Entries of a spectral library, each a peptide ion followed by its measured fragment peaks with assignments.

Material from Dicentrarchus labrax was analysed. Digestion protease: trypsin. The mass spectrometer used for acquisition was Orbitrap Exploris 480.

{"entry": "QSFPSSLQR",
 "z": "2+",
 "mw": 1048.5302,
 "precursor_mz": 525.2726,
 "mz": [120.081,129.102,130.086,136.076,141.103,147.113,159.092,170.092,171.077,173.129,175.119,180.077,183.150,185.092,187.144,188.103,198.087,200.140,216.098,228.135,297.127,327.145,344.194,345.154,363.167,385.201,417.198,503.294,507.260,516.266,590.325,670.360,687.378,703.352,731.857,769.389,801.453,833.390,834.446,921.472],
 "intensity": [63,52,10,27,7,16,6,8,8,8,23,8,6,6,19,8,21,17,13,11,6,9,36,14,6,8,13,10,6,35,26,7,100,6,7,6,6,6,27,11],
 "assignment": ["imm F","","","","","","","","","","y1","","","internal PS","","a2","b2-H2O","","b2","","","","y6 2+","b3-H2O","b3","","","y4","","parent-H2O 2+","y5","","y6","","","","","","y7","y8"]}
Chance of being right: 99%